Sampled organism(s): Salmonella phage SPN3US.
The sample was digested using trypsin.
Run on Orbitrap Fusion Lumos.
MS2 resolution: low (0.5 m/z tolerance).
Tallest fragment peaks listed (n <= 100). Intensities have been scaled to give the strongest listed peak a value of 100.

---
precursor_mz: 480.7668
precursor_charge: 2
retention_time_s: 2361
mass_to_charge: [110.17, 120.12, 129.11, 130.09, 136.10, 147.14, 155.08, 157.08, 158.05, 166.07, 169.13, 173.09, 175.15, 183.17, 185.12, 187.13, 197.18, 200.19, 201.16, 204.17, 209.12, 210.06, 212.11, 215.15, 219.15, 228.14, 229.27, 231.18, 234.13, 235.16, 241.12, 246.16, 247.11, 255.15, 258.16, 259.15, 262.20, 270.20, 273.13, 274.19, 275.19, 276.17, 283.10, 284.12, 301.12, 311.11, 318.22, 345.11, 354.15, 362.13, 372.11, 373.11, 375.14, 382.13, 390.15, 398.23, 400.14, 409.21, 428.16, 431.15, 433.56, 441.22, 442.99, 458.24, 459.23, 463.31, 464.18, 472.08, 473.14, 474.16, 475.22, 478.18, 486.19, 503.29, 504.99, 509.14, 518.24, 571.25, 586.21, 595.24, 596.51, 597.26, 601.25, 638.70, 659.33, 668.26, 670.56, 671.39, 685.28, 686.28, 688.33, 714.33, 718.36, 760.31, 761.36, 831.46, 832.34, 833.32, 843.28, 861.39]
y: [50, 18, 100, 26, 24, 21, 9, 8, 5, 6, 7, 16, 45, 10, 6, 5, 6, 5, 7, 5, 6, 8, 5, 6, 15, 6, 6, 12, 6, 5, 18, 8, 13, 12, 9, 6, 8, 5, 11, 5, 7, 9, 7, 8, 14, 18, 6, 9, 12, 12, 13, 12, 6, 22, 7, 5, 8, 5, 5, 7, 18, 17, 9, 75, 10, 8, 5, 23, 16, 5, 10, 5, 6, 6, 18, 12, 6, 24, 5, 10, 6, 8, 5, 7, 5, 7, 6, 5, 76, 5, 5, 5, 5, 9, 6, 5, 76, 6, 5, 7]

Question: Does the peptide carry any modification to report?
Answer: No, there is none to report.

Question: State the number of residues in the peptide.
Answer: Its length is 8 residues.

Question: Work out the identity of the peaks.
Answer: y1 +R (175.15), y4 +PAD (458.24), y5 +L (571.25), y6 +N (685.28), y7 +F (832.34), b2 +KF (276.17), b3 +N (390.15), b4 +L (503.29), y1-H2O (157.08), y6-NH3 (668.26), b2-H2O (258.16), b3-H2O (372.11), b4-NH3 (486.19), a3 (362.13), a4 (475.22), imm(F) (120.12), y4+i (459.23), y6+i (686.28), y7+i (833.32)

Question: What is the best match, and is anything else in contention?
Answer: KFNLPADR
Certainty: very high, 99%